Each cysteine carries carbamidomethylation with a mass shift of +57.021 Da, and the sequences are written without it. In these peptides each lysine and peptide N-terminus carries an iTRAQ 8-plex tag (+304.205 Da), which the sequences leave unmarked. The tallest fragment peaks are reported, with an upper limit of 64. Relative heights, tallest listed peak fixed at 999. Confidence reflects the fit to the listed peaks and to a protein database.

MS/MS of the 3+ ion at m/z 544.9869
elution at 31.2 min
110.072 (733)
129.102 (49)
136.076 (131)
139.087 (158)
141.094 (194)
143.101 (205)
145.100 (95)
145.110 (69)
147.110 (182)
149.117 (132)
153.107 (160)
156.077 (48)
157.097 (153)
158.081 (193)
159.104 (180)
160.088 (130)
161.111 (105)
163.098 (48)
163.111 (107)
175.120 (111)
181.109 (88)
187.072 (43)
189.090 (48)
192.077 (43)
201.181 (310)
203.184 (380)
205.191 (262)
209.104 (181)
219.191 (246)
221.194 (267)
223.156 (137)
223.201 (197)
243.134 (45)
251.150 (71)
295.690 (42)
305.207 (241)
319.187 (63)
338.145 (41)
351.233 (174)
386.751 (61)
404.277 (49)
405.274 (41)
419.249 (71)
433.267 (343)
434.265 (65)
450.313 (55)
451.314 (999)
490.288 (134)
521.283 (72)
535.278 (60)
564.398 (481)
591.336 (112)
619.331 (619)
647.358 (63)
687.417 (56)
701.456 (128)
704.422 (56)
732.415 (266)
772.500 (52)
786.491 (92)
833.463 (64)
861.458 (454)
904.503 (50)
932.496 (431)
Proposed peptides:
* QGEIEAHIK (99%)
Modifications: only the fixed ones; Formula: C58[13C]14H121N19[15N]2O21; Theoretical neutral mass: 1631.9456 Da; Mass error: -4.1 ppm; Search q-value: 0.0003; Precursor neutral mass: 1631.939 Da; Order not fixed by the main ion series: none
Fragment annotation:
110.072 (733) (H immonium)
129.102 (49) (?)
136.076 (131) (?)
139.087 (158) (?)
141.094 (194) (?)
143.101 (205) (?)
145.100 (95) (?)
145.110 (69) (?)
147.110 (182) (?)
149.117 (132) (?)
153.107 (160) (?)
156.077 (48) (?)
157.097 (153) (?)
158.081 (193) (?)
159.104 (180) (?)
160.088 (130) (?)
161.111 (105) (?)
163.098 (48) (?)
163.111 (107) (?)
175.120 (111) (?)
181.109 (88) (AH-CO internal)
187.072 (43) (GE internal)
189.090 (48) (?)
192.077 (43) (?)
201.181 (310) (?)
203.184 (380) (?)
205.191 (262) (?)
209.104 (181) (AH internal)
219.191 (246) (?)
221.194 (267) (?)
223.156 (137) (HI-CO internal)
223.201 (197) (?)
243.134 (45) (EI internal)
251.150 (71) (HI internal)
295.690 (42) (?)
305.207 (241) (?)
319.187 (63) (?)
338.145 (41) (EAH internal)
351.233 (174) (y3²⁺)
386.751 (61) (y4²⁺)
404.277 (49) (?)
405.274 (41) (a1)
419.249 (71) (?)
433.267 (343) (b1)
434.265 (65) (?)
450.313 (55) (?)
451.314 (999) (y1)
490.288 (134) (b2)
521.283 (72) (?)
535.278 (60) (b7²⁺)
564.398 (481) (y2)
591.336 (112) (a3)
619.331 (619) (b3)
647.358 (63) (?)
687.417 (56) (?)
701.456 (128) (y3)
704.422 (56) (a4)
732.415 (266) (b4)
772.500 (52) (y4)
786.491 (92) (?)
833.463 (64) (a5)
861.458 (454) (b5)
904.503 (50) (a6)
932.496 (431) (b6)

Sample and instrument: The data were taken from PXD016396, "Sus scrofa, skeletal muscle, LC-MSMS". The sample is from Sus scrofa domesticus. Recorded for this sample: run type: fraction series; strain: Duroc x Landrace x Large White crossbred; material: longissimus dorsi skeletal muscle; multiplexed diets: control (1.31% lysine), lysine deficiency (0.83% lysine), lysine rescue, pooled reference; fraction: 8. Peptides were produced with trypsin as the protease. Mass spectrometer: Orbitrap Fusion. Fragmentation method: HCD.